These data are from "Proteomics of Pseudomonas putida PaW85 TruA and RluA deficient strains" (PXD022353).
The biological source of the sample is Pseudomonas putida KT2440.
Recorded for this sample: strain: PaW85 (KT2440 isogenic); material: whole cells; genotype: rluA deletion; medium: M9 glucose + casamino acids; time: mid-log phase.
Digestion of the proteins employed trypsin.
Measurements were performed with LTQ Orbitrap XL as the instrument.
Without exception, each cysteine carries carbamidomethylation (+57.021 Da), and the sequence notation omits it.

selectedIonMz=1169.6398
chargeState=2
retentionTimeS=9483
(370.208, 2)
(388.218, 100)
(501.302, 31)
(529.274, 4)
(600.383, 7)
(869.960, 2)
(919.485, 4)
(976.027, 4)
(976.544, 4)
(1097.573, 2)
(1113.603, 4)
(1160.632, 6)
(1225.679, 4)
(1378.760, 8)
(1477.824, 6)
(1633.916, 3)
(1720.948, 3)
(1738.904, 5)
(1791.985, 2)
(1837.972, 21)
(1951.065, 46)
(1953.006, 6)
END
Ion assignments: y4 at 388.218; y5 +L at 501.302; y6 +V at 600.383; y11 at 1113.603; y13 +HK at 1378.760; y14 +V at 1477.824; y16 +GV at 1633.916; y17 +S at 1720.948; y18 +A at 1791.985; b12 at 1097.573; b13 +K at 1225.679; b18 at 1738.904; b18^2 at 869.960; b19 +V at 1837.972; b19^2 at 919.485; b20 +L at 1951.065; b20^2 at 976.027; y4-H2O at 370.208; b6-H2O at 529.274; precursor-H2O^2 at 1160.632
First choice: GFAGTIASGVVHKGDEIVVLPSGK (tentative); GFAGTLASGVVHKGDEIVVLPSGK (tentative)